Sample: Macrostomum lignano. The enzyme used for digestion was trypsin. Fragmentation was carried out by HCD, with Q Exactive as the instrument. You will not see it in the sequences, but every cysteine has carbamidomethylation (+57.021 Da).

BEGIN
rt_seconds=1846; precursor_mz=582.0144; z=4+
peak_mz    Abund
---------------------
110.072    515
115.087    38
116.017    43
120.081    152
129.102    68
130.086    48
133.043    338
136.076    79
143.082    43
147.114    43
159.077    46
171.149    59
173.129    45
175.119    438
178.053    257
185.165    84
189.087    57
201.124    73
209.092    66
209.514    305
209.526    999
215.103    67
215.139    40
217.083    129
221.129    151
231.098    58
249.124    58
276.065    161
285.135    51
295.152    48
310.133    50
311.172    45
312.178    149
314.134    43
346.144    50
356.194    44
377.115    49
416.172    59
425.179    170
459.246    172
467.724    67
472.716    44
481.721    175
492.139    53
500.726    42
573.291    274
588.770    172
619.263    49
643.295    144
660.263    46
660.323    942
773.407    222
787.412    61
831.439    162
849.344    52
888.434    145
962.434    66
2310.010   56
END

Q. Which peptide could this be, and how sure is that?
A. GTHGEHTEIVDTCDISNFHR
Match confidence: 99%
Other possibilities: none found

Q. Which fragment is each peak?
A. 110.072 is Imm-H, 120.081 is Imm-F, 133.043 is Imm-C(cam), 159.077 is b2, 173.129 is internal IS-CO, 175.119 is y1, 189.087 is internal DT-CO, 201.124 is internal IS, 215.103 is internal VD, 217.083 is internal DT, 231.098 is internal TE, 276.065 is internal CD, 285.135 is internal FH, 295.152 is y2-NH3, 310.133 is b6 2+, 312.178 is y2, 377.115 is internal DTC, 416.172 is b8-H2O 2+, 425.179 is b8 2+, 459.246 is y3, 472.716 is b9-H2O 2+, 481.721 is b9 2+, 492.139 is internal DTCD, 573.291 is y4, 588.770 is b11 2+, 619.263 is b6, 643.295 is y5-NH3, 660.323 is y5, 773.407 is y6, 849.344 is b8, 888.434 is y7, 962.434 is b9

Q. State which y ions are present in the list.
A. y1, y2, y3, y4, y5, y6 and y7.

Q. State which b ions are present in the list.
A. b2, b6, b8, b9 and b11.

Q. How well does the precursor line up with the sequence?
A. The calculated m/z comes out at 582.0133, for an error of +1.9 ppm.